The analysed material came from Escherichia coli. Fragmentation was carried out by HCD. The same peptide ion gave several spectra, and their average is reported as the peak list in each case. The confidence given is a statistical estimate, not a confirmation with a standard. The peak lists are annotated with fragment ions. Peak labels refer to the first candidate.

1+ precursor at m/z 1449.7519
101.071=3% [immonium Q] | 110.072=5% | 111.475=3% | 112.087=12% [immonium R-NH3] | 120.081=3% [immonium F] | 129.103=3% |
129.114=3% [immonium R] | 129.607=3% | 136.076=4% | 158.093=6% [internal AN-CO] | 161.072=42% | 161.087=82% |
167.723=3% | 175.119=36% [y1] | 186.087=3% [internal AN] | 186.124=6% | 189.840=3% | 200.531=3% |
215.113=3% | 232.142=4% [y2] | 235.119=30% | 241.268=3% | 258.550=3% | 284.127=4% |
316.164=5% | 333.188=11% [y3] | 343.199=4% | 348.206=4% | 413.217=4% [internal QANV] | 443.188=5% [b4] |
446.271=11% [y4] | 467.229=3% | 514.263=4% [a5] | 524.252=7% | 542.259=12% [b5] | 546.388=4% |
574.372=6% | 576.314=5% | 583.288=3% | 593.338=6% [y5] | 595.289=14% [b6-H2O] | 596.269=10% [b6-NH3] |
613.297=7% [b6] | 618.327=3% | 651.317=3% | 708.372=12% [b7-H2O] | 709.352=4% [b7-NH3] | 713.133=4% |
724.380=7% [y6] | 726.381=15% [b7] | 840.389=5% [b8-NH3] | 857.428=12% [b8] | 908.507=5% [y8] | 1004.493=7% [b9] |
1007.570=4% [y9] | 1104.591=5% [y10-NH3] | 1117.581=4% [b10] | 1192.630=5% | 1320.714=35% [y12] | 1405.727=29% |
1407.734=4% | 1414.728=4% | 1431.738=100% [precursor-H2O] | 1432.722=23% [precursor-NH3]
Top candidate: EQANVALMFLTGR
Assignment confidence: firm, 99%
Elemental formula: C63H104N18O19S | Monoisotopic mass: 1448.7446 Da | Share of listed intensity explained: 57% | From protein: Aerobic respiration control protein ArcA (arcA, P0A9Q1) | Protein positions: 71-83